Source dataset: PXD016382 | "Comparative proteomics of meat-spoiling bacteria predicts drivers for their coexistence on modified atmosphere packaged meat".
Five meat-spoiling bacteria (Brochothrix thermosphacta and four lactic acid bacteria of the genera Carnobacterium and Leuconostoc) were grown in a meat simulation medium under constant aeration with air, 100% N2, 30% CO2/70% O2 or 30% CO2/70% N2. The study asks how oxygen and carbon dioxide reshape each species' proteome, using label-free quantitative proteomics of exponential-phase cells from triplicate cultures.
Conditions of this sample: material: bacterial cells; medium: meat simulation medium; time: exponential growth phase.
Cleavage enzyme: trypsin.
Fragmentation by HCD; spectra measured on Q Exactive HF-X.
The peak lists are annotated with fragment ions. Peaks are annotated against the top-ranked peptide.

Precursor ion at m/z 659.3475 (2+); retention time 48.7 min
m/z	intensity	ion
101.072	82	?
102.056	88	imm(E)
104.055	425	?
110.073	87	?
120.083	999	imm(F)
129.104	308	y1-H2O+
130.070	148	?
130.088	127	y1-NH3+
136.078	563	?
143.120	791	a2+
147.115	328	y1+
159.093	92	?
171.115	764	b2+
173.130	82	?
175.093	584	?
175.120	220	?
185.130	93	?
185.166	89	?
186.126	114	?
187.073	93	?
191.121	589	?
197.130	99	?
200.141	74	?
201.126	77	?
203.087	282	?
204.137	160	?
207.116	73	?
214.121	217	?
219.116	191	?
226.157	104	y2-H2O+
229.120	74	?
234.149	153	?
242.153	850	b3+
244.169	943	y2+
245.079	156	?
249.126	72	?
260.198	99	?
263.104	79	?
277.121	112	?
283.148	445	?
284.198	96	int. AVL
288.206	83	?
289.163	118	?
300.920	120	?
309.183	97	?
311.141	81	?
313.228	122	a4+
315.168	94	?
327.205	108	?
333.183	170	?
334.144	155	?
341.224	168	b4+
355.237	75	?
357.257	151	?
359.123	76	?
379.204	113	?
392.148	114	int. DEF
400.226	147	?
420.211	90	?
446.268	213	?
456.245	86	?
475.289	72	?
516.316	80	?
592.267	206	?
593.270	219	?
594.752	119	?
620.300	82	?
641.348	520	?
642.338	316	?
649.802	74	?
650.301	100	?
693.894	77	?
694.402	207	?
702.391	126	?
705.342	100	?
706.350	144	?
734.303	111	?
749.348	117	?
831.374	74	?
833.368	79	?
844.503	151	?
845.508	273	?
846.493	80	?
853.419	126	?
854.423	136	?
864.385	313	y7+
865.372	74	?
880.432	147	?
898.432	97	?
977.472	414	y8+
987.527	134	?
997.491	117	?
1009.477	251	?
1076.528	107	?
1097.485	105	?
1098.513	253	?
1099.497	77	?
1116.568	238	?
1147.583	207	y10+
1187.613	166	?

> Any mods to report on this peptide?
No, there is none to report.

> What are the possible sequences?
1. AVAVLDEFNDPK | confident

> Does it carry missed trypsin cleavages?
No missed cleavages.

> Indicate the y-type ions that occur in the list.
y1, y2, y7, y8 and y10.

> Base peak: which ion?
The ion imm(F) gives the peak at m/z 120.083; it corresponds to the immonium ion of phenylalanine.